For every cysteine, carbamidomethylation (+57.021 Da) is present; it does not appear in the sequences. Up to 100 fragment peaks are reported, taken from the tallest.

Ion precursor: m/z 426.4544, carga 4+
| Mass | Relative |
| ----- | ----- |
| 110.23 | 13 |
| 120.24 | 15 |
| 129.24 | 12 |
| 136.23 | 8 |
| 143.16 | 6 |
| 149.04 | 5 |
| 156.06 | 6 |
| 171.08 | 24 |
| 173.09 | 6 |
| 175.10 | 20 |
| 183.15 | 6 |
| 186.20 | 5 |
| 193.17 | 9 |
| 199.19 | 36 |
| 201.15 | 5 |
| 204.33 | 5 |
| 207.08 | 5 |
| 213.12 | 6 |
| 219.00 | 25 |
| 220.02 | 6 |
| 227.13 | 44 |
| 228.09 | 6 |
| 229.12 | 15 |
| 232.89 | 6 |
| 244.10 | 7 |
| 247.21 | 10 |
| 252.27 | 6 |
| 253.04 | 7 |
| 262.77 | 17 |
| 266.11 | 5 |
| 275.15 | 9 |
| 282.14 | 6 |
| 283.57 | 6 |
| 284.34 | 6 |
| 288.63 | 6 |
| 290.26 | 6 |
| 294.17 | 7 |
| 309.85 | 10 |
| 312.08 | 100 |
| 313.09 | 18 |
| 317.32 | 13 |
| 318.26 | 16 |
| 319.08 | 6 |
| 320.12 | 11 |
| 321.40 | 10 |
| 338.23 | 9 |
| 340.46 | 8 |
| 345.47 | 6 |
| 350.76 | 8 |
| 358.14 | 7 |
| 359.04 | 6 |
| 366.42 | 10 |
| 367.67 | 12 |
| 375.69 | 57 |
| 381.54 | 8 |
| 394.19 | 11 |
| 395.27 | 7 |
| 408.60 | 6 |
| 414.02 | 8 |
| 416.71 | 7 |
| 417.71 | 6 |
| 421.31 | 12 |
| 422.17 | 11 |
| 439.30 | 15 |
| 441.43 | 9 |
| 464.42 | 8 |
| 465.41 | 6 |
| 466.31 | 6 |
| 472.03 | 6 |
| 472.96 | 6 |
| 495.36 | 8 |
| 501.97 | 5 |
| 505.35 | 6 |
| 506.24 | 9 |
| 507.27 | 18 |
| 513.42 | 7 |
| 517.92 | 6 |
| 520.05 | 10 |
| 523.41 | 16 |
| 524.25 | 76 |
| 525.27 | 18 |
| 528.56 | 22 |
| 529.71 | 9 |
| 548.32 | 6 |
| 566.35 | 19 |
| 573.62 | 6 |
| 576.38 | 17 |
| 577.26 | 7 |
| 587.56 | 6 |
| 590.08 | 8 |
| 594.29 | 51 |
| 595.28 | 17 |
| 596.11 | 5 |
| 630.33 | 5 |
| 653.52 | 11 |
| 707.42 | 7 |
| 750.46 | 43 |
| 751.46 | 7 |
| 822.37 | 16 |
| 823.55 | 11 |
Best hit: SLHGAGALDMPEPDHR
Confidence: 99%
Close rivals: -
Mods: none
Chemical formula: C71H111N23O24S
Matched intensity: 38%
Bond coverage: 9 of 15
Source protein: DUF485 domain-containing protein (KEC54_14485, A0A2N9ARI5)
Location: 17-32
Taxon: Methylorubrum extorquens
Identified fragments: {"173.09": "a2", "175.10": "y1", "183.15": "b2-H2O", "201.15": "b2", "294.17": "y2-H2O", "312.08": "y2", "320.12": "b3-H2O", "338.23": "b3", "375.69": "y6++", "441.43": "y7++", "507.27": "y4-NH3", "524.25": "y4", "525.27": "y4 isotope", "594.29": "b7", "595.28": "b7 isotope", "707.42": "b8", "750.46": "y6", "751.46": "y6 isotope", "822.37": "b9"}

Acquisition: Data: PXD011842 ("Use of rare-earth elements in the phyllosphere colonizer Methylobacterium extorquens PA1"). Sample organism: Methylorubrum extorquens PA1. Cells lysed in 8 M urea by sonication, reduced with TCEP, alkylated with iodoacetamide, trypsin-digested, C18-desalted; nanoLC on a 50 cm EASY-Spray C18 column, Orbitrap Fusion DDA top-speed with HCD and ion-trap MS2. Experimental condition: strain: PA1; material: bacterial cells; setting: in planta (Arabidopsis thaliana phyllosphere). Proteins were cut into peptides with trypsin. MS2 spectra: HCD, acquired on Orbitrap Fusion. Fragment m/z values are accurate only to about 0.5.